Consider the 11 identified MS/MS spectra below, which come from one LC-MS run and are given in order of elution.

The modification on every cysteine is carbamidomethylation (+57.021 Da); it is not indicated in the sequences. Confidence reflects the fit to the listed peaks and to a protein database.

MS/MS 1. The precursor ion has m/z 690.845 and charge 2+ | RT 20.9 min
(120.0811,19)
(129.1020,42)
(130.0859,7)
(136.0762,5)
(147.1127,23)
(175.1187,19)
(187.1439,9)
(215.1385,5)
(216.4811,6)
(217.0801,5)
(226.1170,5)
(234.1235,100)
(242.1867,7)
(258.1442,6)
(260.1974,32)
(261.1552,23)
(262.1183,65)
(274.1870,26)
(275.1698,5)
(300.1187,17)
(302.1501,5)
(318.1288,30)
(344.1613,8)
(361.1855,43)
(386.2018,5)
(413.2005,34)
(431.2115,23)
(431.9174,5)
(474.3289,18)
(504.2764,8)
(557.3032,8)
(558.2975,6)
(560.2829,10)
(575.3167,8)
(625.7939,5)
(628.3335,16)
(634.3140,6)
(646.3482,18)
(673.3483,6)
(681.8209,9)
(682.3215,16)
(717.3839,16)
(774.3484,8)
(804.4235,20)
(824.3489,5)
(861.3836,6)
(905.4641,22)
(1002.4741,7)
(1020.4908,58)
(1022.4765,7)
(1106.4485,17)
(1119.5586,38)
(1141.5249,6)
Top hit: NFVDTSAAAKDNK, good, 90%
Modifications: none | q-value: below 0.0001
Assigned peaks:
234.12: a2
262.12: b2
1020.49: y10
361.19: b3
129.10: y1-H2O
1119.56: y11
261.16: y2
147.11: y1
905.46: y9
804.42: y8
120.08: imm. F
646.35: y6
682.32: p-NH3++
717.38: y7
628.33: y6-H2O
560.28: y11++
575.32: y5
557.30: y5-H2O
344.16: b3-NH3
504.28: y4
130.09: y1-NH3
1002.47: y10-H2O
217.08: int DT
386.20: int AAKD

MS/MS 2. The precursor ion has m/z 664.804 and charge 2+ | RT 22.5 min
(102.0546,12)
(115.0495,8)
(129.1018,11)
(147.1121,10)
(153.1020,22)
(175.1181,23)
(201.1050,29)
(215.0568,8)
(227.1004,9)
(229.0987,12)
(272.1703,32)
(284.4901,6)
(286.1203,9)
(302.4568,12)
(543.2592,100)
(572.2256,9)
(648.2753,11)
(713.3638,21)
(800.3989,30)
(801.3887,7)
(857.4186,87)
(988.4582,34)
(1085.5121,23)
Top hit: GGEPMGSGGNNVPR, firm, 99%
Modifications: none | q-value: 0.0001
Assigned peaks:
543.26: y11++
857.42: y9
988.46: y10
272.17: y2
800.40: y8
201.11: int PM-CO
1085.51: y11
175.12: y1
713.36: y7
102.05: imm. E
229.10: int PM
227.10: int EP
286.12: int PMG
115.05: b2

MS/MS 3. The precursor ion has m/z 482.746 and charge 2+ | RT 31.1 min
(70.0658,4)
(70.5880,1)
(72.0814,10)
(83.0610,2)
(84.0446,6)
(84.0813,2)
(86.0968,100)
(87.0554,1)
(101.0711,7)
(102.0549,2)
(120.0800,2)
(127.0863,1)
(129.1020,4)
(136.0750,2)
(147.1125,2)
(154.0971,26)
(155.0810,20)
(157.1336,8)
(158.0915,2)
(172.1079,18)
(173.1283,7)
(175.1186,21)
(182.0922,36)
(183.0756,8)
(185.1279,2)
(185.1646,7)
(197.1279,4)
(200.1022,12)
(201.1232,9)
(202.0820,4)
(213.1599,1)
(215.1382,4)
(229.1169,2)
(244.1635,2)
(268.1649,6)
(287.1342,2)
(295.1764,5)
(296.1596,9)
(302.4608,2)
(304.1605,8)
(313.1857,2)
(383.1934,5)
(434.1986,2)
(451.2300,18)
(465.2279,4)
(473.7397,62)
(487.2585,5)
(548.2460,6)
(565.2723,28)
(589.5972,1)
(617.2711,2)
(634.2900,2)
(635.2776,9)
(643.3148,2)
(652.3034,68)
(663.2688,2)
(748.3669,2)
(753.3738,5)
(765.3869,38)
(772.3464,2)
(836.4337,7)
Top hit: QALSNFER, firm, 99%
Modifications: none | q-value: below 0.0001
Assigned peaks:
86.10: imm. L/I
652.30: y5
473.74: p-H2O++
765.39: y6
182.09: b2-H2O
565.27: y4
175.12: y1
172.11: a2
451.23: y3
200.10: b2
296.16: b3-NH3
635.28: y5-NH3
201.12: int LS
157.13: int AL-CO
304.16: y2
183.08: b2-NH3
101.07: a1
173.13: int LS-CO
548.25: y4-NH3
84.04: imm. E-H2O
383.19: y6++
295.18: b3-H2O
202.08: int SN
102.05: imm. E
313.19: b3
643.31: b6-H2O
634.29: y5-H2O
158.09: y1-NH3
748.37: y6-NH3
434.20: y3-NH3
287.13: y2-NH3
120.08: imm. F
185.13: int AL
87.06: imm. N

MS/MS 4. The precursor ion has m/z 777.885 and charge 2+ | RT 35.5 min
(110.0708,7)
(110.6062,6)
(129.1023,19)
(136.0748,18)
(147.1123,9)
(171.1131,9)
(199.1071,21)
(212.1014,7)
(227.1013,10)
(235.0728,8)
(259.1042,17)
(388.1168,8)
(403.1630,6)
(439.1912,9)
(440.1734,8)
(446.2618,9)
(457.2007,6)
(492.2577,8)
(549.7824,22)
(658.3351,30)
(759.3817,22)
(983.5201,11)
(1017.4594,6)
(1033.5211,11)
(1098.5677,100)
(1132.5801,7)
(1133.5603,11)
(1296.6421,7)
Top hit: SGNPTPEITPDTPTK, good, 90%
Modifications: none | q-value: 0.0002
Assigned peaks:
1098.57: y10
658.34: y6
759.38: y7
549.78: y10++
199.11: int PT
129.10: y1-H2O
259.10: b3
983.52: y9-H2O
227.10: int PE
147.11: y1
439.19: b5-H2O
446.26: y4
171.11: int PT-CO
492.26: y9-H2O++
440.17: b5-NH3
212.10: int NP
1296.64: y12
457.20: b5

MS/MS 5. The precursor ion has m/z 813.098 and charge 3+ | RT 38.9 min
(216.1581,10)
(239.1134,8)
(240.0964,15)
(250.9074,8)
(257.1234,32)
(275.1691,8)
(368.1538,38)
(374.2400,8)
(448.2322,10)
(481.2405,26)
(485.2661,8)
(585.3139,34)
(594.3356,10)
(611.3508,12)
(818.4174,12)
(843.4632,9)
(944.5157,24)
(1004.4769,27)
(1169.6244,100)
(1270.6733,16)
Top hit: QQQIITQQQATPQTNVQQVQK, good, 90%
Modifications: none | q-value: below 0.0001
Assigned peaks:
1169.62: y10
368.15: b3-NH3
585.31: y10++
257.12: b2
481.24: b4-NH3
944.52: y8
1270.67: y11
240.10: b2-NH3
611.35: b5
843.46: y7
239.11: b2-H2O
275.17: y2
485.27: y4-NH3
374.24: y3

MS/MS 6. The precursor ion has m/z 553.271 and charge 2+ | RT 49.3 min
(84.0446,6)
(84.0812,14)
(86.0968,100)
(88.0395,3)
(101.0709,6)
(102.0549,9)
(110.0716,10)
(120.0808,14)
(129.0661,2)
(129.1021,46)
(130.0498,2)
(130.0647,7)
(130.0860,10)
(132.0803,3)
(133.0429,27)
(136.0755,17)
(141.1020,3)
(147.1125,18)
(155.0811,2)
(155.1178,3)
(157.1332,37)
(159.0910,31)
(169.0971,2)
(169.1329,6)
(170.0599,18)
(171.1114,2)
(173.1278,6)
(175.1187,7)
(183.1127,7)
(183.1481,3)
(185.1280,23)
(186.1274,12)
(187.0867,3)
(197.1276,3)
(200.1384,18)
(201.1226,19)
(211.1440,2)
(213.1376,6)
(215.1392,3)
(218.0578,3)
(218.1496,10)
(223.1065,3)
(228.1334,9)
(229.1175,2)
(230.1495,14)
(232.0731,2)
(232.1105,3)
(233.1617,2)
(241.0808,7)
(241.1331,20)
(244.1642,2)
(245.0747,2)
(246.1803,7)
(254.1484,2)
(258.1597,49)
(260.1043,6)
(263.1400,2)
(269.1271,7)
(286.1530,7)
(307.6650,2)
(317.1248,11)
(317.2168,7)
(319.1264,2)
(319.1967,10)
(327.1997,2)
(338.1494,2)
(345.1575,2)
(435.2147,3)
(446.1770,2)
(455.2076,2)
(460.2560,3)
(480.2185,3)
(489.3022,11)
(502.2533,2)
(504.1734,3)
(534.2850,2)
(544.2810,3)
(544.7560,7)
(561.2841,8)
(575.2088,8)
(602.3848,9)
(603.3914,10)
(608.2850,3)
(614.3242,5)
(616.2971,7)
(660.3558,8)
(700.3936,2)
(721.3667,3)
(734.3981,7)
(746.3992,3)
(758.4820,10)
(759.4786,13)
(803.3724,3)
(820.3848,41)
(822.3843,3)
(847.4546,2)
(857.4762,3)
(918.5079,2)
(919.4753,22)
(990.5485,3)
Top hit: WVCVEDAVK, firm, 99%
Modifications: only the fixed ones | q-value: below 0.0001
Assigned peaks:
258.16: a2
129.10: y1-H2O
820.38: y7
159.09: imm. W
133.04: imm. C(cam)
147.11: y1
84.08: imm. K-NH3
130.09: y1-NH3
102.05: imm. E
561.28: y5
660.36: y6
317.22: y3
544.76: p-NH3++
286.15: b2
246.18: y2
84.04: imm. E-H2O
88.04: imm. D
504.17: int CVED
446.18: b3
Likely interfering peptide: LACGVIGITKA (2+), giving b2 185.13, y2 218.15, y3 319.20, b3 345.16, y5 489.30, y6 602.38, y9 918.51

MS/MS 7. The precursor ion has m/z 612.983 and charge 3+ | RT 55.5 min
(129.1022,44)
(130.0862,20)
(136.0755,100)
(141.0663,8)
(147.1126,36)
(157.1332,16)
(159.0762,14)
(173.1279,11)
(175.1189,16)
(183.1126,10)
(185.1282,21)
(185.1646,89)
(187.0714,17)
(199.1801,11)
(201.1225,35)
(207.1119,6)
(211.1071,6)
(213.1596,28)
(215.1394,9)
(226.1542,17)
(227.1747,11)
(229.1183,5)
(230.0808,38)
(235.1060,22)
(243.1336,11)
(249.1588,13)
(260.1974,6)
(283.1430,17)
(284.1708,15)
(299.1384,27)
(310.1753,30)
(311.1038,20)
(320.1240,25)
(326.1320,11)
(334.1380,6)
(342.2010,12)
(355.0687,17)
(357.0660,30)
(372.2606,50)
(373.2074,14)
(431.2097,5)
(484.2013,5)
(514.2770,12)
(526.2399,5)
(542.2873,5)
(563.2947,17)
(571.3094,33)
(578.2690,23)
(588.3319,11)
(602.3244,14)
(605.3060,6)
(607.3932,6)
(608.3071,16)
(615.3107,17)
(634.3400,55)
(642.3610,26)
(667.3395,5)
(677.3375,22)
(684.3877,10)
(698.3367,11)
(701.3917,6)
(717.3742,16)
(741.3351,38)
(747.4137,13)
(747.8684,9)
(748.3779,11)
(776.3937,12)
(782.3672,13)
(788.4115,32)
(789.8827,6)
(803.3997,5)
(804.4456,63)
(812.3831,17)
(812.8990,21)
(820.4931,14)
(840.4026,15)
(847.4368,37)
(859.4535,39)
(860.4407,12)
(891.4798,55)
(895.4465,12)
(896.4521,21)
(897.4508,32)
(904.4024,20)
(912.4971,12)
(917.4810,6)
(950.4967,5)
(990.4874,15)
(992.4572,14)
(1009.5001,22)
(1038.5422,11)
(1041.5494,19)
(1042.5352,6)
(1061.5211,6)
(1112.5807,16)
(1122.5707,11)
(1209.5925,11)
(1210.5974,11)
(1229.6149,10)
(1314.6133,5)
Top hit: YM(+15.99)ILAPAAMAAETDPKK, good, 90%
Modifications: oxidation on M2 | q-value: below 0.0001
Assigned peaks:
136.08: imm. Y
372.26: y3
129.10: y1-H2O
859.45: y8
847.44: b8
147.11: y1
571.31: y5-NH3
788.41: y7
130.09: y1-NH3
311.10: b2
615.31: y12++
608.31: b5
717.37: y6
990.49: y9
776.39: b7
588.33: y5
1229.61: y12
1061.52: y10
Likely interfering peptide: ADFSGIASESLK (2+), giving b2 187.07, y2 260.20, b3 334.14, y6 634.34, y8 804.45, y9 891.48, y10 1038.54

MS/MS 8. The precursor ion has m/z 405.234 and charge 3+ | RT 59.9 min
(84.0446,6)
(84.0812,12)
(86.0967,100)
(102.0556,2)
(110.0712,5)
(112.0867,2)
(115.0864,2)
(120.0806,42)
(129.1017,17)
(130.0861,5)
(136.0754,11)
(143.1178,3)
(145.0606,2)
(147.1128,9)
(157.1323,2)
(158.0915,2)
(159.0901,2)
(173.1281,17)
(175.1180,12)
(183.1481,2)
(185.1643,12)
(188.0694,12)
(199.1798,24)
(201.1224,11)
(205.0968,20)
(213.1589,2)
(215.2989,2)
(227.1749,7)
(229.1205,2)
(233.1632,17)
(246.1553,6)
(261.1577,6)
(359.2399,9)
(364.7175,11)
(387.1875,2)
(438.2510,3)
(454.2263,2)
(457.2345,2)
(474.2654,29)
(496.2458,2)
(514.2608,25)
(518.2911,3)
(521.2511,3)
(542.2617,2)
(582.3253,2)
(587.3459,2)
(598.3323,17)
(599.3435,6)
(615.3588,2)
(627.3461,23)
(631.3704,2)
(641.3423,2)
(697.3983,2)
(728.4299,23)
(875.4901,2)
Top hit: ERLDLIDIAR, firm, 99%
Modifications: none | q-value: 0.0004
Assigned peaks:
86.10: imm. L/I
474.27: y4
514.26: b4
627.35: b5
175.12: y1
359.24: y3
246.16: y2
84.04: imm. E-H2O
112.09: imm. R-NH3
587.35: y5
158.09: y1-NH3
229.12: y4-NH3++
102.06: a1
457.23: y4-NH3
496.25: b4-H2O

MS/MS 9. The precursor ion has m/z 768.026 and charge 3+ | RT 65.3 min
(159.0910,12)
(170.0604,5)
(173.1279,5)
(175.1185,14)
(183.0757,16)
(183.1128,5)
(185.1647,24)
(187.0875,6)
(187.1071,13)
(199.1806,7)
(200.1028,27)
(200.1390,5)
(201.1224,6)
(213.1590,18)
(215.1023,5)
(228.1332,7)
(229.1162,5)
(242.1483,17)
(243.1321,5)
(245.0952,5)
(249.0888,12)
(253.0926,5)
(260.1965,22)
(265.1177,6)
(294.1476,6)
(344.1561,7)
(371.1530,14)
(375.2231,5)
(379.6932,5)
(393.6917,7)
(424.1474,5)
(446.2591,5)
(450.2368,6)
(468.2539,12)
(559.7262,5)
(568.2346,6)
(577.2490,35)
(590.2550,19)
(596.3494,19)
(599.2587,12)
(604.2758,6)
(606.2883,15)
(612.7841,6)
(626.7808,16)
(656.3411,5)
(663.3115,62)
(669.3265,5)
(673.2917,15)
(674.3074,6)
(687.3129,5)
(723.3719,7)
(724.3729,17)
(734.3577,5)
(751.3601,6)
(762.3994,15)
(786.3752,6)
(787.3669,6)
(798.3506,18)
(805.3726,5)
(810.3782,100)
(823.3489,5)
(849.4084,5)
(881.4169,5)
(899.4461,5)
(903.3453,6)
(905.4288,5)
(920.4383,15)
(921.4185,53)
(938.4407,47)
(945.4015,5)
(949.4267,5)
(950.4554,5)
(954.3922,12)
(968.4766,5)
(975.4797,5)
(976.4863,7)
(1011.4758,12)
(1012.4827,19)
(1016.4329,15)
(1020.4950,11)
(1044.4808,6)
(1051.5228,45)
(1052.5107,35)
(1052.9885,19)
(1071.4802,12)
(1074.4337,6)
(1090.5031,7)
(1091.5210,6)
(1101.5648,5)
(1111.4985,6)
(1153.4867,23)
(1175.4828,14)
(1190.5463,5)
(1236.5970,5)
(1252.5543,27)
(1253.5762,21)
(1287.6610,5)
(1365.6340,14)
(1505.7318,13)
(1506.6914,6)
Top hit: M(+15.99)AASVNPVIEVTENSGEYTM(+15.99)K, good, 90%
Modifications: oxidation on M1 and oxidation on M20 | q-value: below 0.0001
Assigned peaks:
590.26: b6
1175.48: y10
1011.48: b10-NH3
344.16: y5++
786.38: b8
294.15: y2
1074.43: y9
945.40: y8
687.31: b7
905.43: y16-NH3++
Likely interfering peptide: AQGM(+15.99)GVHTPEEVLQFGCADLK (3+), giving b2 200.10, y2 260.20, y3 375.22, y4 446.26, y5 606.29, y6 663.31, b8 798.35, y7 810.38, y8 938.44, y9 1051.52, b11 1153.49, b12 1252.55, b13 1365.63, y13 1505.73

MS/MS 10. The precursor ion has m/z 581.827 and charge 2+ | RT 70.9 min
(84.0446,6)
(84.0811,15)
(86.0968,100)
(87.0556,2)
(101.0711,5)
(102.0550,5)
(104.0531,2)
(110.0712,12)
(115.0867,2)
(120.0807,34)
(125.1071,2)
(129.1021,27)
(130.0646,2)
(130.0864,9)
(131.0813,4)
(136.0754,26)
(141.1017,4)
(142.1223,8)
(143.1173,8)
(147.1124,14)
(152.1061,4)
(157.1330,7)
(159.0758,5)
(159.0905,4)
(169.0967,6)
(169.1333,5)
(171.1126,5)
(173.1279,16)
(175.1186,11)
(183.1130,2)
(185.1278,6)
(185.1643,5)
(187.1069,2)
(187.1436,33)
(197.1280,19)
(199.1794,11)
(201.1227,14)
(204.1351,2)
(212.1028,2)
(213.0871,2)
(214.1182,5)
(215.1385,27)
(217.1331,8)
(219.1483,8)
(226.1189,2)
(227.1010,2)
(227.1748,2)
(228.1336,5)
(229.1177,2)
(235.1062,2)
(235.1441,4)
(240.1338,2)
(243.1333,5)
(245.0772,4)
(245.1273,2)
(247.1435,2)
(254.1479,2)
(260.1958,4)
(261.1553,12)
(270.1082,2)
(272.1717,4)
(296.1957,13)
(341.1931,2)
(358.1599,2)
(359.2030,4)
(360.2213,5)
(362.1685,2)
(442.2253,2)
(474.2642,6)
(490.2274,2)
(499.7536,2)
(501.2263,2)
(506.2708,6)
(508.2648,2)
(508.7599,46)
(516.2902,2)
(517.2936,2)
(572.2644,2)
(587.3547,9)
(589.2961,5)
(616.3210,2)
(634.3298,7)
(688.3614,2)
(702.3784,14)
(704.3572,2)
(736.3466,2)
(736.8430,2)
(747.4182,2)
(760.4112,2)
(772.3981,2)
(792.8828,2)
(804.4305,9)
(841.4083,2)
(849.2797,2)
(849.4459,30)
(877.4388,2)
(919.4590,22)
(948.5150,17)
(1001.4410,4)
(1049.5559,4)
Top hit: LTVFDLNVNK, firm, 99%
Modifications: none | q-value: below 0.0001
Assigned peaks:
86.10: imm. L/I
120.08: imm. F
187.14: a2
849.45: y7
129.10: y1-H2O
215.14: b2
197.13: b2-H2O
948.52: y8
173.13: int TV-CO
84.08: imm. K-NH3
702.38: y6
147.11: y1
201.12: int TV
296.20: b3-H2O
261.16: y2
587.35: y5
130.09: y1-NH3
219.15: int VF-CO
474.26: y4
360.22: y3
228.13: int LN
214.12: int NV
1049.56: y9
229.12: int DL
362.17: int VFD
87.06: imm. N
442.23: int DLNV
183.11: int TV-H2O
490.23: int FDLN
247.14: int VF

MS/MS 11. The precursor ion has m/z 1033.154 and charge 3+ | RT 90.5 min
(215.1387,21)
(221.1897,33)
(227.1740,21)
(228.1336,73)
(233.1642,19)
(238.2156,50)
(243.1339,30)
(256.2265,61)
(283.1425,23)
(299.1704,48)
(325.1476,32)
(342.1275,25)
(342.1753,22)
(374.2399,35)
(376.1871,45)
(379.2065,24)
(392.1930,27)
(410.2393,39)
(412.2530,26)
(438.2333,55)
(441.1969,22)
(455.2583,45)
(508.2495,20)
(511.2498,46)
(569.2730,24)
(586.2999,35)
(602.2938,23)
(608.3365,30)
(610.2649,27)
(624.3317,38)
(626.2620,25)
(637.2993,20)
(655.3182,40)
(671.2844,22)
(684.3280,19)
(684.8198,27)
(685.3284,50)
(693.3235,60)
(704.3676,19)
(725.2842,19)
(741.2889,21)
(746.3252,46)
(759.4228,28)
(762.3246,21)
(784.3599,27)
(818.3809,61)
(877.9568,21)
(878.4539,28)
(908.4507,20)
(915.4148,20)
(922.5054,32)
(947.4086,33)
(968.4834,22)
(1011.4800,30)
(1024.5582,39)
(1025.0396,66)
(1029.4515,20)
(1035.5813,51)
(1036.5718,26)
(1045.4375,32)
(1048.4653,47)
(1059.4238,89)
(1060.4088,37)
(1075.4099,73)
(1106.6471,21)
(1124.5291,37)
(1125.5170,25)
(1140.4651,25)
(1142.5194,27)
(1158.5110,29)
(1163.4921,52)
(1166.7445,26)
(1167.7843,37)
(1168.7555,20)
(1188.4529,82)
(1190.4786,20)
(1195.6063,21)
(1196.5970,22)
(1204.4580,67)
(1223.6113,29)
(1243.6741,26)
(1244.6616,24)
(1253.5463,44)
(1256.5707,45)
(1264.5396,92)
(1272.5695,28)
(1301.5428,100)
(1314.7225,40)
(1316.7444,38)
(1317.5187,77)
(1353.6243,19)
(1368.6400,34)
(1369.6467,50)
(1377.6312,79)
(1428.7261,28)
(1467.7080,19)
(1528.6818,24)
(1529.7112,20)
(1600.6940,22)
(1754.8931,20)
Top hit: QVNIMCPEGLNILANIIEGNYDSM(+15.99)NMK, good, 85%; else QVNIM(+15.99)CPEGLNILANIIEGNYDSMNMK, speculative, 10%
The fragments leave the site open.
Modifications: oxidation on M24
Assigned peaks, assuming the first:
1317.52: y11
228.13: b2
1075.41: y9
1204.46: y10
438.23: b4-NH3
1369.65: b12
299.17: int LAN
511.25: int PEGLN
746.33: b6
1256.57: b11
455.26: b4
1253.55: y11-CH4SO
624.33: int PEGLNI
1124.53: b10-H2O
586.30: b5
325.15: b3-NH3
392.19: y3
1142.52: b10
412.25: int NILA
626.26: y5
1125.52: b10-NH3
569.27: b5-NH3
342.18: b3
741.29: y6
1029.45: b9

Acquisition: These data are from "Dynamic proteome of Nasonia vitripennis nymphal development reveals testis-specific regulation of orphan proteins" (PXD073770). The sample analysed here came from Nasonia vitripennis. The proteins had been digested by trypsin. MS/MS acquired on Q Exactive HF.